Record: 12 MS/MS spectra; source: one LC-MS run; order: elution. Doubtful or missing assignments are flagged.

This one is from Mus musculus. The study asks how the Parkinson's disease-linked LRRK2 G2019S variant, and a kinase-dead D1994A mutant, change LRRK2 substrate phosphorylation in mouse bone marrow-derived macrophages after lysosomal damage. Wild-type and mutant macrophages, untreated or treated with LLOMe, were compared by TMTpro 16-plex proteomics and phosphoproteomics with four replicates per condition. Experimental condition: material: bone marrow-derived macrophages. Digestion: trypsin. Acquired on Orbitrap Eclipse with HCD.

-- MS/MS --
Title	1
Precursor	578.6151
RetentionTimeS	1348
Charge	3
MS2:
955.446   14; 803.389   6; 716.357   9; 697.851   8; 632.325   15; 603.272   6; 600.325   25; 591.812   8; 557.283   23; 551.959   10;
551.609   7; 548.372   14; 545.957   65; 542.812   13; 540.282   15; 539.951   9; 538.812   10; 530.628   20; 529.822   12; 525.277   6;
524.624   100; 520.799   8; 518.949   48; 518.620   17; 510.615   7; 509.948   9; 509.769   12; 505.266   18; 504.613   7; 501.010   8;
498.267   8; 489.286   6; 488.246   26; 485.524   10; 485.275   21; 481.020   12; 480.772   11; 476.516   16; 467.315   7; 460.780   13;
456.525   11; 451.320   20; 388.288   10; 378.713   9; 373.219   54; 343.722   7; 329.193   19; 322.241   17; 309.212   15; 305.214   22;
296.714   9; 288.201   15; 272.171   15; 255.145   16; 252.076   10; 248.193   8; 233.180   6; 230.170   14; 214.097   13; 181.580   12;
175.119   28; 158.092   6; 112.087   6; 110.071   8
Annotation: parent-H3PO4+++ = 545.957; y3+ = 373.219; y1+ = 175.119; y4+ = 488.246; b6-H2O++ = 557.283; tag ion = 305.214; y2-NH3+ = 255.145; b2++ = 309.212; b8-H3PO4++ = 632.325; y2+ = 272.171; y6+ = 716.357; b3-H3PO4++ = 343.722; immonium R-NH3 = 112.087; y7+ = 803.389; y5+ = 603.272; y1-NH3+ = 158.092
Top hit: (tmtpro)-RRS(ph)M(ox)SIDDTPR
Estimated confidence: very high
Chemical formula: C60[13C]7H118N21[15N]2O26PS
Matched intensity: 32%
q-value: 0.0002
Protein's organism: Mus musculus
Order taken from the database: R1-R2, S3-M4

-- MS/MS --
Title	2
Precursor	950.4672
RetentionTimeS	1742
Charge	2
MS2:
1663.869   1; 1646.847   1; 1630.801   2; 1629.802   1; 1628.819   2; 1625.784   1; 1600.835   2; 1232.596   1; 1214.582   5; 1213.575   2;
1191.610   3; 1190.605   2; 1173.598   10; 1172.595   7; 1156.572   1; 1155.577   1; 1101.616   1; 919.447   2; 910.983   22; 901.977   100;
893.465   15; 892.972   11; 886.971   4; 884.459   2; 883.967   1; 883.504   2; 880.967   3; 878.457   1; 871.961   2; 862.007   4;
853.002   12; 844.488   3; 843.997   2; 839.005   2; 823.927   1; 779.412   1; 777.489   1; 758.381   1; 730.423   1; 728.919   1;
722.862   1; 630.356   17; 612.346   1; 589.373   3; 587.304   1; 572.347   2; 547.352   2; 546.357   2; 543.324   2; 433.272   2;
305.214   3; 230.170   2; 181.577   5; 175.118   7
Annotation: y6+ = 630.356; y1+ = 175.118; b8-H3PO4+ = 1172.595; b2+ = 589.373; tag ion = 305.214; y9+ = 919.447; b2-NH3+ = 572.347; b1+ = 433.272; y5+ = 543.324; b5-H3PO4+ = 883.504; y12-H3PO4+ = 1213.575; y6-H2O+ = 612.346
Top hit: (tmtpro)-QRPQS(ph)SSDSPSALR
Estimated confidence: high
Chemical formula: C68[13C]7H128N23[15N]2O30P
Matched intensity: 17%
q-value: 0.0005
Protein's organism: Mus musculus
Order taken from the database: P3-S5, S6-D8, P10-L13

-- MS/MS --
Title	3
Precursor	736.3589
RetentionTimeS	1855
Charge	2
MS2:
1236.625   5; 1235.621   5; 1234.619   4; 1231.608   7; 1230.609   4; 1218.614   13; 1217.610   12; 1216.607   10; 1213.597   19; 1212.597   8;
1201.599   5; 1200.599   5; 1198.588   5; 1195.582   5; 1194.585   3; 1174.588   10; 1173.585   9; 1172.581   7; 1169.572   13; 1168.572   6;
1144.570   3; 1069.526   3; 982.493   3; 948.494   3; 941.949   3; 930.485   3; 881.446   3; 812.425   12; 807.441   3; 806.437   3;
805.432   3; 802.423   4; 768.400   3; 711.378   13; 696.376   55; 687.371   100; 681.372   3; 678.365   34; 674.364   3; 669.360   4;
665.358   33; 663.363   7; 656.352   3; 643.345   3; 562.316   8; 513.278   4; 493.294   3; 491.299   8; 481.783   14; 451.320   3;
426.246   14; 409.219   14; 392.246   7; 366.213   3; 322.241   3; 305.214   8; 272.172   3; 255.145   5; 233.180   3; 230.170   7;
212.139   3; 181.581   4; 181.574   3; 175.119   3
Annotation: parent-H3PO4++ = 687.371; y4-NH3+ = 409.219; y4+ = 426.246; y7+ = 711.378; y8+ = 812.425; tag ion = 305.214; b3-H3PO4+ = 562.316; b4-H3PO4+ = 663.363; b1+ = 392.246; y2-NH3+ = 255.145; y5+ = 513.278; y9-H3PO4+ = 881.446; y2+ = 272.172; y10-H3PO4+ = 982.493; y1+ = 175.119; b2+ = 493.294; b7-H3PO4+ = 948.494
Top hit: (tmtpro)-STS(ph)TPTSPGPR
Estimated confidence: high
Chemical formula: C52[13C]7H100N15[15N]2O24P
Matched intensity: 36%
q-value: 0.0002
Protein's organism: Mus musculus
Order taken from the database: P5-T6, P8-G9

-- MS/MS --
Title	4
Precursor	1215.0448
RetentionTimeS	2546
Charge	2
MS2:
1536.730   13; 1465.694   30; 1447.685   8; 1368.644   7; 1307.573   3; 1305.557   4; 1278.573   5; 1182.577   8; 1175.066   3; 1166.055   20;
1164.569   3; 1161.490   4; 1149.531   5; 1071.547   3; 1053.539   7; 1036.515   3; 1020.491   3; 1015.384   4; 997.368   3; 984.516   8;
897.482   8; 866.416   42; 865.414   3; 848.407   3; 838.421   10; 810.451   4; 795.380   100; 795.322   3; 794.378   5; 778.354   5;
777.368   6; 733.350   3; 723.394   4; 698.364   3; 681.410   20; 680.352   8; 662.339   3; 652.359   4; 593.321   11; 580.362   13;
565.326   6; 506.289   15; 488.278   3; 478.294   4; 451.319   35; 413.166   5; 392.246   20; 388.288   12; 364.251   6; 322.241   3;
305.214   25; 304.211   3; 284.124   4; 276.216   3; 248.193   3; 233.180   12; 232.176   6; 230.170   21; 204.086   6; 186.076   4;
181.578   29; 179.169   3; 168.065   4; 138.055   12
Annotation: b5+ = 795.380; b6+ = 866.416; y1+ = 451.319; y11-H3PO4+ = 1465.694; tag ion = 305.214; y3+ = 681.410; parent-H3PO4++ = 1166.055; b1+ = 392.246; b2+ = 506.289; y2+ = 580.362; y12-H3PO4+ = 1536.730; b3+ = 593.321; a6+ = 838.421; b4+ = 680.352; y8-H3PO4+ = 1182.577; y6+ = 984.516; y5+ = 897.482; y7-H3PO4+ = 1053.539; y10-H3PO4+ = 1368.644; a1+ = 364.251; a3+ = 565.326; b5-H2O+ = 777.368; b9+ = 1149.531; b5-NH3+ = 778.354; internal PGEE = 413.166; b10+ = 1278.573; a4+ = 652.359; a2+ = 478.294; y4+ = 810.451; internal DAP = 284.124; b8+ = 1020.491; b4-H2O+ = 662.339; b2-H2O+ = 488.278; y11-H3PO4++ = 733.350; b6-H2O+ = 848.407
Top hit: (tmtpro)-SNSSDAPGEES(ph)SSETEK(tmtpro)
Estimated confidence: high
Chemical formula: C82[13C]14H156N21[15N]4O45P
Matched intensity: 73%
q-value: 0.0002
Protein's organism: Mus musculus
Order taken from the database: P7-G8

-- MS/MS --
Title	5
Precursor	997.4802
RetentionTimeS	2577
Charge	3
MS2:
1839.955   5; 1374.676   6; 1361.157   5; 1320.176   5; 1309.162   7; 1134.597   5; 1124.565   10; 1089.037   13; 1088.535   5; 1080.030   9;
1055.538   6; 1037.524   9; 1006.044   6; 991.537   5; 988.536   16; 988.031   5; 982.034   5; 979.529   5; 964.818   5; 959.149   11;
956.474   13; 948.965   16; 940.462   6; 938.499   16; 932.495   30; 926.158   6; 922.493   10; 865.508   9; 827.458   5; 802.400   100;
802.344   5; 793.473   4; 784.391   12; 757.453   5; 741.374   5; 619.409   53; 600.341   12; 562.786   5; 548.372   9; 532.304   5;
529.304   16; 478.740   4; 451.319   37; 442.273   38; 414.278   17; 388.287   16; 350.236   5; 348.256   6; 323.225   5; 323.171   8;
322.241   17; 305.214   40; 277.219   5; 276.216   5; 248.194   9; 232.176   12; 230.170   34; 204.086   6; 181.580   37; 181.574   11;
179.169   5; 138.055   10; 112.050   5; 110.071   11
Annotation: b5+ = 802.400; y3+ = 619.409; tag ion = 305.214; b1+ = 442.273; y1+ = 451.319; a1+ = 414.278; b2+ = 529.304; b7+ = 956.474; b5-H2O+ = 784.391; b3+ = 600.341; immonium H = 110.071; b9+ = 1124.565; internal PGPA = 323.171; b9++ = 562.786; parent-H3PO4+++ = 964.818; b7++ = 478.740; y5+ = 793.473
Top hit: (tmtpro)-HSASDPGPAPVVNSS(ph)SRS(ph)SSPAK(tmtpro)
Estimated confidence: very low
Also possible: (tmtpro)-HSASDPGPAPVVNSSS(ph)RS(ph)SSPAK(tmtpro) (very low); (tmtpro)-HSASDPGPAPVVNSS(ph)S(ph)RSSSPAK(tmtpro) (very low); (tmtpro)-HSASDPGPAPVVNS(ph)S(ph)SRSSSPAK(tmtpro) (very low)

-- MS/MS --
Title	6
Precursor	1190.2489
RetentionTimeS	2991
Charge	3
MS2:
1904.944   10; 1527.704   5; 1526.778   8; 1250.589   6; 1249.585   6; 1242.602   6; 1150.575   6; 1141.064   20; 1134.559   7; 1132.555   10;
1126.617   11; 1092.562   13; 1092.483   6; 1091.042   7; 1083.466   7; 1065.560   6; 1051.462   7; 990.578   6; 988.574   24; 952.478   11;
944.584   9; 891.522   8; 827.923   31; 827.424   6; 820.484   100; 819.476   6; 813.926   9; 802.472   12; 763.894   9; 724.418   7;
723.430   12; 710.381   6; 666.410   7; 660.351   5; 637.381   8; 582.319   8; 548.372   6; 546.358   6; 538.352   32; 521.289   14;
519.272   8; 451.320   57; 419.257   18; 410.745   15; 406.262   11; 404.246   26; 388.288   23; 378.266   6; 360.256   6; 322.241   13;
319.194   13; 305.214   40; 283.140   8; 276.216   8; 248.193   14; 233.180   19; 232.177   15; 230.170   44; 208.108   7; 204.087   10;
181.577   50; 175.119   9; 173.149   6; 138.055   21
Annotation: y5+ = 820.484; y1+ = 451.320; tag ion = 305.214; y2+ = 538.352; b9++ = 827.923; y7+ = 988.574; y5++ = 410.745; b2+ = 521.289; y5-H2O+ = 802.472; y4+ = 723.430; b1+ = 406.262; b8++ = 763.894; internal PGQ = 283.140; b8+ = 1526.778; y6+ = 891.522; y3+ = 666.410; b15-H2O++ = 1091.042; y9+ = 1242.602; a1+ = 378.266
Top hit: (tmtpro)-TDGK(tmtpro)EEEEQPSTSATQSS(ph)PAPGQSK(tmtpro)
Estimated confidence: low
Also possible: (tmtpro)-TDGK(tmtpro)EEEEQPSTSATQS(ph)SPAPGQSK(tmtpro) (very low); (tmtpro)-TDGK(tmtpro)EEEEQPS(ph)TSATQSSPAPGQSK(tmtpro) (very low); (tmtpro)-TDGK(tmtpro)EEEEQPSTS(ph)ATQSSPAPGQSK(tmtpro) (very low)
Protein's organism: Mus musculus

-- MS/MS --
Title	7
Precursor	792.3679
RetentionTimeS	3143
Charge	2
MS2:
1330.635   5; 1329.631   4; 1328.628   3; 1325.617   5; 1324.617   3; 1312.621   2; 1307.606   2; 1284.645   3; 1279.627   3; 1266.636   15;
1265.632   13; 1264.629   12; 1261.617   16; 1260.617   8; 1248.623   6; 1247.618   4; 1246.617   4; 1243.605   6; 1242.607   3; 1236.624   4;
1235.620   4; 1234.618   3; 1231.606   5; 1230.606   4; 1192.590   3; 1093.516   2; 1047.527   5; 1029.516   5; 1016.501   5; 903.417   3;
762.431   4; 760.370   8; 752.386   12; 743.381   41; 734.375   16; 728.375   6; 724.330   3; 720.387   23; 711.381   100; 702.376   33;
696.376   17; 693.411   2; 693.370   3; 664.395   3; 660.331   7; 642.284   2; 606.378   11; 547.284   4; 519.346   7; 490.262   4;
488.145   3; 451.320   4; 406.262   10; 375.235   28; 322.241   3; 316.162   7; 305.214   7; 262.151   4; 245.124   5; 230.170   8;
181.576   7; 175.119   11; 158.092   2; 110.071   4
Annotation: parent-H3PO4++ = 743.381; y3+ = 375.235; b3+ = 606.378; y1+ = 175.119; b1+ = 406.262; parent-CH4SO++ = 760.370; tag ion = 305.214; b2+ = 519.346; y6-CH4SO+ = 660.331; y2-NH3+ = 245.124; y4+ = 490.262; b5-H3PO4+ = 762.431; y2+ = 262.151; y6+ = 724.330; b4+ = 693.411; y1-NH3+ = 158.092
Top hit: (tmtpro)-TLSSS(ph)SM(ox)DLSR
Estimated confidence: high
Also possible: (tmtpro)-TLSS(ph)SSM(ox)DLSR (very low)
Chemical formula: C54[13C]7H108N15[15N]2O27PS
Matched intensity: 27%
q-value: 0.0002
Protein's organism: Mus musculus
Order taken from the database: S6-M7

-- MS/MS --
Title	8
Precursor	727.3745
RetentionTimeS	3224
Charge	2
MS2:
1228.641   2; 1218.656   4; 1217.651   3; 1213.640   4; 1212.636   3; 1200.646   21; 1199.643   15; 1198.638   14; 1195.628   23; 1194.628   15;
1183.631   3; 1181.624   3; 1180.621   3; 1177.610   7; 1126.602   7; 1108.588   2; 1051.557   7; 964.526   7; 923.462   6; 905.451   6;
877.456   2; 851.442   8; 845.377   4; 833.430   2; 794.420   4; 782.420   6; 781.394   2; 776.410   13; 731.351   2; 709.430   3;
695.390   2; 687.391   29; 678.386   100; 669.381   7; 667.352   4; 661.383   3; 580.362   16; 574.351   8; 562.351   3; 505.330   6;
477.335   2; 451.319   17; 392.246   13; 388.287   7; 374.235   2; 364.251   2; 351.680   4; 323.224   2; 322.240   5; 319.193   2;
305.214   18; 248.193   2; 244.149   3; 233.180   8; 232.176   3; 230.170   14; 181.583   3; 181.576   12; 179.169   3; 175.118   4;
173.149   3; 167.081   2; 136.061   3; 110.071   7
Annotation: parent-H3PO4++ = 678.386; tag ion = 305.214; y1+ = 451.319; y2+ = 580.362; b5-H3PO4+ = 776.410; b1+ = 392.246; y5-H3PO4+ = 851.442; b3-H3PO4+ = 574.351; y6-H3PO4+ = 964.526; b6-H3PO4+ = 905.451; y4+ = 782.420; b2+ = 505.330; y2-H2O+ = 562.351; b4-H3PO4+ = 661.383; a1+ = 364.251; a2+ = 477.335; y3+ = 695.390
Top hit: (tmtpro)-SLS(ph)SDEK(tmtpro)
Estimated confidence: very high
Chemical formula: C46[13C]14H103N10[15N]4O24P
Matched intensity: 44%
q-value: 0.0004
Protein's organism: Mus musculus
Order taken from the database: none

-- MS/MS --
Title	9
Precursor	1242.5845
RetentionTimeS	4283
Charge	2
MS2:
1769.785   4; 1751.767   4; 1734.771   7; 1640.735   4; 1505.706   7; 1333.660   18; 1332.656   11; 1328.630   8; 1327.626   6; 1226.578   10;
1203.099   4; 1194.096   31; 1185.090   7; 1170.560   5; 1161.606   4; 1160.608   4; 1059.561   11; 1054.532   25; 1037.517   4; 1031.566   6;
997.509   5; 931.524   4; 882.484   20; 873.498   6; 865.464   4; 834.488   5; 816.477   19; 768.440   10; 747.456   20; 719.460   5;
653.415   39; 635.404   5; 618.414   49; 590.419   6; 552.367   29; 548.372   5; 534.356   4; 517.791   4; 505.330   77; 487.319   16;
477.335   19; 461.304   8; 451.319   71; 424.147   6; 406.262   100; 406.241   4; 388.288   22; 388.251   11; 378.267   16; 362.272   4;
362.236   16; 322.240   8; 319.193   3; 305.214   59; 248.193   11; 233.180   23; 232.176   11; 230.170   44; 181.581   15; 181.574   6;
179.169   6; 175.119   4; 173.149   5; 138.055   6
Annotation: b1+ = 406.262; b2+ = 505.330; y1+ = 451.319; tag ion = 305.214; b3+ = 618.414; y3+ = 653.415; y2+ = 552.367; y7+ = 1054.532; y5+ = 882.484; b4+ = 747.456; b5-H3PO4+ = 816.477; a2+ = 477.335; b11-H3PO4+ isotope = 1333.660; b2-H2O+ = 487.319; a1+ = 378.267; b8-H3PO4+ = 1059.561; b11-H3PO4+ = 1332.656; y9+ = 1226.578; y4+ = 768.440; y10+ isotope = 1328.630; y10+ = 1327.626; b6-H3PO4+ = 873.498; a3+ = 590.419; y3-H2O+ = 635.404; y6+ = 997.509; a4+ = 719.460; b9-H3PO4+ isotope = 1161.606; y5-NH3+ = 865.464; b9-H3PO4+ = 1160.608; y2-H2O+ = 534.356
Top hit: (tmtpro)-TVLES(ph)GGETGDGDNDTTK(tmtpro)
Estimated confidence: high
Chemical formula: C86[13C]14H165N22[15N]4O44P
Matched intensity: 68%
Protein's organism: Mus musculus
Order taken from the database: S5-E8, G10-D11

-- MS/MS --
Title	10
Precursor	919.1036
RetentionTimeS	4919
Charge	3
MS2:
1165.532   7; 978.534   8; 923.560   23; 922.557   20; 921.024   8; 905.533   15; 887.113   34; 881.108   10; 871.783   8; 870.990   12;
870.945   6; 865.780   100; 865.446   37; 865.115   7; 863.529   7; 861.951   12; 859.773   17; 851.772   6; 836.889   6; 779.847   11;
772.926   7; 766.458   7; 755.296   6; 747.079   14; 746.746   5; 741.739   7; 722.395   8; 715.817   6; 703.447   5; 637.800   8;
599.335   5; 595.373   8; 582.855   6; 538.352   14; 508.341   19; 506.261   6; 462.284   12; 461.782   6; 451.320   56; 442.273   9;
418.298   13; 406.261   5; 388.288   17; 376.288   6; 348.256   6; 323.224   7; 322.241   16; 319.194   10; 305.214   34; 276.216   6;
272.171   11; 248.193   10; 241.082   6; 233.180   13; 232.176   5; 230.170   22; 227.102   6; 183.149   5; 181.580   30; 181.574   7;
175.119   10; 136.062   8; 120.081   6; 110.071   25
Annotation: immonium H = 110.071; y8+ isotope = 923.560; y8+ = 922.557; y8-NH3+ = 905.533; y2+ = 272.171; y1+ = 175.119; y8++ = 461.782; b2-CH4SO+ = 241.082; b6-CH4SO+ = 755.296; y5+ = 599.335
Top hit: (ac)-M(ox)DDQRDLIS(ph)NHEQLPILGNRPR
Estimated confidence: low

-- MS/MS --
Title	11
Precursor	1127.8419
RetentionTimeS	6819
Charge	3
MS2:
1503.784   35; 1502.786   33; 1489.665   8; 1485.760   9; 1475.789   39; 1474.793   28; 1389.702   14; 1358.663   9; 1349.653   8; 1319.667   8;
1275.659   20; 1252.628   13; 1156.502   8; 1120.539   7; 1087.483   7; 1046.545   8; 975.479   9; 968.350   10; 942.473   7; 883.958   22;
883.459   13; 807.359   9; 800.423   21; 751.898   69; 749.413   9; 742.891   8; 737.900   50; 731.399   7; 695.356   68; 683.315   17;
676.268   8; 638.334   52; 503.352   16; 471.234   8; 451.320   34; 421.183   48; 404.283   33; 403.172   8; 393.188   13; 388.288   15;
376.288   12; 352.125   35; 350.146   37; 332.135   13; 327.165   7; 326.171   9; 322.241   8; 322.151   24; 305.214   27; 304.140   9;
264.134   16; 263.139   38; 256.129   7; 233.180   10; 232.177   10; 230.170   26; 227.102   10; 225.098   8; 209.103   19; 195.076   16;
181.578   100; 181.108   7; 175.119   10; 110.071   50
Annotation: b12++ = 751.898; b11++ = 695.356; b10++ = 638.334; immonium H = 110.071; internal PDHA = 421.183; a12+ isotope = 1475.789; y2+ = 263.139; internal PDH = 350.146; b12+ isotope = 1503.784; b1+ = 404.283; b12+ = 1502.786; a12+ = 1474.793; tag ion = 305.214; b15-H3PO4++ isotope = 883.958; b13++ = 800.423; b10+ = 1275.659; y6+ = 683.315; b2+ = 503.352; b11+ = 1389.702; b15-H3PO4++ = 883.459; a1+ = 376.288; internal LPD = 326.171; b12-NH3+ = 1485.760; y4+ = 471.234; b24-H3PO4++ = 1349.653; b12-H2O++ = 742.891
Top hit: (tmtpro)-VVGGRENGSDNLPPS(ph)PGSGDQT(ph)LPDHAPF
Estimated confidence: low
Also possible: (tmtpro)-VVGGRENGSDNLPPS(ph)PGS(ph)GDQTLPDHAPF (low)
Protein's organism: Mus musculus

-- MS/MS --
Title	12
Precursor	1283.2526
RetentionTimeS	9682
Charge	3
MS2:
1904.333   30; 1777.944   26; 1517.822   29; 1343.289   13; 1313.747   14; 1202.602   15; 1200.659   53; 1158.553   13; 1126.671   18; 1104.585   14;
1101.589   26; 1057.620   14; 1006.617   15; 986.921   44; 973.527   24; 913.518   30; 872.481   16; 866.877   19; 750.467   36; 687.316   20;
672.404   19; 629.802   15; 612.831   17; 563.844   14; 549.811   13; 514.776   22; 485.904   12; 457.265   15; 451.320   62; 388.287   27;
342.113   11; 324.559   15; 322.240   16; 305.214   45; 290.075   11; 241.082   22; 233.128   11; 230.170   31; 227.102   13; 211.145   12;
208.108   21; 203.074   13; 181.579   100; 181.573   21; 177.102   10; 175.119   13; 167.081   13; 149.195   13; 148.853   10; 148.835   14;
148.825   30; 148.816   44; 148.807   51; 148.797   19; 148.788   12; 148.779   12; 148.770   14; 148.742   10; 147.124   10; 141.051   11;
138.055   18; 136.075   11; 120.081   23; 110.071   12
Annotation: y11+ = 1200.659; tag ion = 305.214; b15-H3PO4++ = 986.921; y14+ = 1517.822; y16+ = 1777.944; y10+ = 1101.589; y9+ = 973.527; immonium F = 120.081; b7-H3PO4++ = 514.776; b10-H3PO4++ = 687.316; y6+ = 672.404; y8+ = 872.481; b9-H3PO4++ = 629.802; y12+ = 1313.747; y1+ = 175.119; immonium Y = 136.075
Top hit: (tmtpro)-S(ph)QGPRDTDDDEEEPDPYGFIVQTAEIAEIAR
Estimated confidence: low
Also possible: (tmtpro)-SQGPRDT(ph)DDDEEEPDPYGFIVQTAEIAEIAR (very low)
Protein's organism: Mus musculus